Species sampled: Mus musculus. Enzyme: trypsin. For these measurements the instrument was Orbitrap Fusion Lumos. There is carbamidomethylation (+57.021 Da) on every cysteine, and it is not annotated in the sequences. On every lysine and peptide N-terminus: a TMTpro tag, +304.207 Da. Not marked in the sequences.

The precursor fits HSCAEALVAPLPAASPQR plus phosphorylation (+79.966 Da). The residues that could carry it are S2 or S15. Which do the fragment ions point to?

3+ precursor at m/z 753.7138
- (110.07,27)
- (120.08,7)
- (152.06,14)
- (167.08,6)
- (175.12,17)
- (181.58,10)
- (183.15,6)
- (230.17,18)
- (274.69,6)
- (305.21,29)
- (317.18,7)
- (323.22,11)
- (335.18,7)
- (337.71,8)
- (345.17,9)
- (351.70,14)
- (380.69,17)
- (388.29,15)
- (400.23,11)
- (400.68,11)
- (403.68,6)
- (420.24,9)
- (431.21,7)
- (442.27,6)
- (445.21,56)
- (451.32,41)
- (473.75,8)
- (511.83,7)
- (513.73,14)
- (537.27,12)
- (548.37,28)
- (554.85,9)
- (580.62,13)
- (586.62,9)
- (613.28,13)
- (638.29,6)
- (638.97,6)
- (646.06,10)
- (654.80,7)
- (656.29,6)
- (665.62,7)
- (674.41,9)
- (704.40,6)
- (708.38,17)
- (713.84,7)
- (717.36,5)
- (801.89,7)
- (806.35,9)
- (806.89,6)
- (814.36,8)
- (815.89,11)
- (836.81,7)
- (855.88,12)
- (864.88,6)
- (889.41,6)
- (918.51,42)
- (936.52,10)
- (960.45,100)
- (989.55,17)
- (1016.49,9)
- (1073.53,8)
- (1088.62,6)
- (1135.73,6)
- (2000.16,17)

Assigned site S15: HSCAEALVAPLPAAS[Phospho]PQR. Putting the modification on S15 matches b4++ at 380.69, b5++ at 445.21 and b6+ at 960.45; putting it on S2 does not.

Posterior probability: 0.99
Peak annotations:
175.12	y1+
400.23	y3+
806.35	y7+
403.68	y7++
1016.49	y9+
442.27	b1+
345.17	b3++
380.69	b4++
889.41	b5+
445.21	b5++
960.45	b6+
1073.53	b7+
537.27	b7++
708.38	y7-H3PO4+
918.51	y9-H3PO4+
989.55	y10-H3PO4+
1088.62	y11-H3PO4+
110.07	imm(H)
305.21	intact tag